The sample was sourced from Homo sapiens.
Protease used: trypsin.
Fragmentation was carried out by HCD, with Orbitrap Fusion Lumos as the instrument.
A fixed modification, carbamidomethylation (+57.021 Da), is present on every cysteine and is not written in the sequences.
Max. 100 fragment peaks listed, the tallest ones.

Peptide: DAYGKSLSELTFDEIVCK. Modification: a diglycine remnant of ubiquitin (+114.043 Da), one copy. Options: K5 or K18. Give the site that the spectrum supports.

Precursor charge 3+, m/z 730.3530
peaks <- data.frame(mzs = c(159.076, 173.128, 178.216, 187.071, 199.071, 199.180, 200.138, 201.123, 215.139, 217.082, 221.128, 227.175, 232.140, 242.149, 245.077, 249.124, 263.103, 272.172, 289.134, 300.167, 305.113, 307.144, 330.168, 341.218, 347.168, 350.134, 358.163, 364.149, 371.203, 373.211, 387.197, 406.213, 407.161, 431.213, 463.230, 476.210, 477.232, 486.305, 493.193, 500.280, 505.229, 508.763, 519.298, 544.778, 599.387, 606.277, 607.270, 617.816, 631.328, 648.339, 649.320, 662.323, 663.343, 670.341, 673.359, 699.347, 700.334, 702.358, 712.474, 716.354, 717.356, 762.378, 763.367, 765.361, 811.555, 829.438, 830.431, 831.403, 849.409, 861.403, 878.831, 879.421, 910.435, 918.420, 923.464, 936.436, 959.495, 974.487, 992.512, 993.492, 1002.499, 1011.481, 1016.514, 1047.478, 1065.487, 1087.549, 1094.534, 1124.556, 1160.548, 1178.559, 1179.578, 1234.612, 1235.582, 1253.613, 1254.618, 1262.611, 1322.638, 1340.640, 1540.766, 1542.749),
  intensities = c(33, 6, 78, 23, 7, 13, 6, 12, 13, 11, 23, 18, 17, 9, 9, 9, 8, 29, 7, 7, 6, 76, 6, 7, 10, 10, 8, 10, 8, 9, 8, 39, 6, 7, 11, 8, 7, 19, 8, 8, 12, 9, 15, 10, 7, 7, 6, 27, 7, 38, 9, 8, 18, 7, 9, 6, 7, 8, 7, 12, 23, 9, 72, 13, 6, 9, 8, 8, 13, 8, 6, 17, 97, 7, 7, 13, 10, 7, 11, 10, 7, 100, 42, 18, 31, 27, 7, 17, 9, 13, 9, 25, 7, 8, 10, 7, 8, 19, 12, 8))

Modification at K5 explains y2 at 307.144, y7 at 910.435 and y8 at 1011.481; modification at K18 does not. The modification is assigned to K5: DAYGK(gg)SLSELTFDEIVCK.

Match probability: 99%
Labelled peaks:
mz,ion
159.076,a2
173.128,int(SL-CO)
187.071,b2
199.071,int(SE-H2O)
201.123,int(SL)
215.139,int(LT)
217.082,int(SE)
221.128,int(TF-CO)
245.077,int(DE)
249.124,int(TF)
263.103,int(FD)
272.172,int(GK(gg)-CO)
289.134,y2-H2O
300.167,int(GK(gg))
307.144,y2
330.168,int(LSE)
350.134,b3
358.163,int(DEI)
364.149,int(TFD)
387.197,int(GK(gg)S)
406.213,y3
407.161,b4
431.213,int(SELT)
463.230,int(YGK(gg))
477.232,int(LTFD)
493.193,int(TFDE)
500.280,int(GK(gg)SL)
505.229,int(FDEI)
519.298,y4
648.339,y5
762.378,y13-NH3^2
763.367,y6
831.403,b7-H2O
849.409,b7
910.435,y7
918.420,b8-H2O
936.436,b8
993.492,y16-NH3^2
1011.481,y8
1047.478,b9-H2O
1065.487,b9
1124.556,y9
1160.548,b10-H2O
1178.559,b10
1253.613,y10
1254.618,y10 iso1
1322.638,y11-H2O
1340.640,y11
1540.766,y13